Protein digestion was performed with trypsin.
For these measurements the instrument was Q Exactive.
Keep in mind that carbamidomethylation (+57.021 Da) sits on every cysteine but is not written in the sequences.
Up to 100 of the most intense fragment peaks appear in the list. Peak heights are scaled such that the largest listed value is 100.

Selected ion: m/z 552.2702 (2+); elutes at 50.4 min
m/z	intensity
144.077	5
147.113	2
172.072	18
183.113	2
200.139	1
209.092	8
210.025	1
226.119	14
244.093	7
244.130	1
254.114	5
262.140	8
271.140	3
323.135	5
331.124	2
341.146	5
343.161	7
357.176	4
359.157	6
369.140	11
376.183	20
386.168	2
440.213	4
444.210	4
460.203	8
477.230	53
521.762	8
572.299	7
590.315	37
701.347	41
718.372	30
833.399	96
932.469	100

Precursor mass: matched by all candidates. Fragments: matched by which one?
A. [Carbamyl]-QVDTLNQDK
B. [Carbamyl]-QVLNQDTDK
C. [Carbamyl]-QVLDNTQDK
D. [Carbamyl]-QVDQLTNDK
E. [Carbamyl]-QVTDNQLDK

The answer is D. Looking at matched b and y ions, we get 8 for A, 6 for B, 6 for C, 11 for D and 6 for E.

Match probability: 85%
Peak labels: 932.469 y8, 833.399 y7, 477.230 y4, 701.347 y6-NH3, 590.315 y5, 718.372 y6, 376.183 y3, 172.072 b1, 369.140 b3-NH3, 460.203 y4-NH3, 262.140 y2, 343.161 internal-VDQ, 572.299 y5-H2O, 244.093 internal-DQ, 359.157 y3-NH3, 144.077 a1, 254.114 b2-NH3, 357.176 internal-DQL, 444.210 internal-LTND, 271.140 b2, 386.168 b3, 331.124 internal-TND, 147.113 y1, 244.130 y2-H2O